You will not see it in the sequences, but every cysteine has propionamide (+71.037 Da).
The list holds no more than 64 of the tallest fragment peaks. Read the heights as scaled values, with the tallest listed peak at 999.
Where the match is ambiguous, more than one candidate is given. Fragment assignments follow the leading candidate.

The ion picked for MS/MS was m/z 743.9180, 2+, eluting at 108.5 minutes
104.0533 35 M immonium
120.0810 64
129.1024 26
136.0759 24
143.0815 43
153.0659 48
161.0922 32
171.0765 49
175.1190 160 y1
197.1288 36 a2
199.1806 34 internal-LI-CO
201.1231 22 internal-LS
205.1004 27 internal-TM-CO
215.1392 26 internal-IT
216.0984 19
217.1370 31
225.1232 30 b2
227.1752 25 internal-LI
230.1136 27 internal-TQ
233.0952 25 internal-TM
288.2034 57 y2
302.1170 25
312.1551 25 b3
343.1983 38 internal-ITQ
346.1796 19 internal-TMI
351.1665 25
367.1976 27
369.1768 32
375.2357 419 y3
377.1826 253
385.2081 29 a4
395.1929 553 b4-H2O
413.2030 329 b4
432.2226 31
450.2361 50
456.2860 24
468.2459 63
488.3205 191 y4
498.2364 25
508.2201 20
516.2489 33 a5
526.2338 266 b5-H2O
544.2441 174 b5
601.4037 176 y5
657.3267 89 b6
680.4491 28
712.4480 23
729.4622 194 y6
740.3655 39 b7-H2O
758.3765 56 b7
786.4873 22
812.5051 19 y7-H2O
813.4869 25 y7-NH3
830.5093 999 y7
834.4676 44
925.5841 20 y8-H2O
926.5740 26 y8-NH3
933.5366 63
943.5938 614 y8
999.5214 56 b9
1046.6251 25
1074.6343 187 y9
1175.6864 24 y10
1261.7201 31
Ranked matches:
1. [-17.0265]-QLSTMITQLISLR: firm
Formula: C65H115N17O20S
Precursor mass error: -0.7 ppm
Intensity explained: 82%
Bond coverage: 11 of 12
Organism: Homo sapiens
Order taken from the database: Q1-L2

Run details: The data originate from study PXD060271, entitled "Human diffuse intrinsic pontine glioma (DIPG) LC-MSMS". Organism: Homo sapiens. The protein sample was treated with trypsin for digestion. The measurements used Q Exactive HF as the mass spectrometer and HCD for fragmentation.